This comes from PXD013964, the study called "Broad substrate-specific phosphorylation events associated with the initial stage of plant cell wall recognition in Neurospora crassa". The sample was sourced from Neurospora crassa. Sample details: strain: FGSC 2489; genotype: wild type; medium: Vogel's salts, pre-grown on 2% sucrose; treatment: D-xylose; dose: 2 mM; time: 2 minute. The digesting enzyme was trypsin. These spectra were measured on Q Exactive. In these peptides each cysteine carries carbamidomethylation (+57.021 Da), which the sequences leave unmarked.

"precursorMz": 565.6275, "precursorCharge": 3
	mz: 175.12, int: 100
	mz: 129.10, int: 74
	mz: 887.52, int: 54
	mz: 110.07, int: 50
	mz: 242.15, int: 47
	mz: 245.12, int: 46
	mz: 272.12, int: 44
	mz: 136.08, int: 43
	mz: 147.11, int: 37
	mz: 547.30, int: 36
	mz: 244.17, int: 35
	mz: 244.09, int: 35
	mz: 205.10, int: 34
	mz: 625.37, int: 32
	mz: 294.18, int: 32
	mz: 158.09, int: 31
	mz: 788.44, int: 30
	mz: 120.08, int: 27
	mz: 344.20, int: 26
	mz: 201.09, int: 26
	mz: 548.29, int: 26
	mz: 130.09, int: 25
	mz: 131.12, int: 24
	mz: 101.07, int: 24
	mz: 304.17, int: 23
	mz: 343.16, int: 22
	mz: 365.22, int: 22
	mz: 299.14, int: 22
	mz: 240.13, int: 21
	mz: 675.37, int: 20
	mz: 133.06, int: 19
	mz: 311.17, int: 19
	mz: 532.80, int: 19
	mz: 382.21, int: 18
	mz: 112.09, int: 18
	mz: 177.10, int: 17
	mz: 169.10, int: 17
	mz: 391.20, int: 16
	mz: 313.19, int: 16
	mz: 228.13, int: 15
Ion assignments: 147.11: y1, 244.17: y2, 625.37: y7, 313.19: y7 2+, 244.09: b2, 343.16: b3, 129.10: y1-H2O, 130.09: y1-NH3, 101.07: imm(Q)
Best candidate: DQVVQAATDAAPAAAAPK, probability 0.90
Modifications: none | Calculated monoisotopic mass: 1693.8635 Da | Precursor error: -1.7 ppm | Cleavages seen: 5 of 17 | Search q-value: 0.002 | Protein match: Multisynthetase complex auxiliary component p43 (NCU06307, Q7SAC3) | Location: 179-196 | Taxon: Neurospora crassa | Order not shown by the fragments: D1-Q2, V4-A11, P12-A16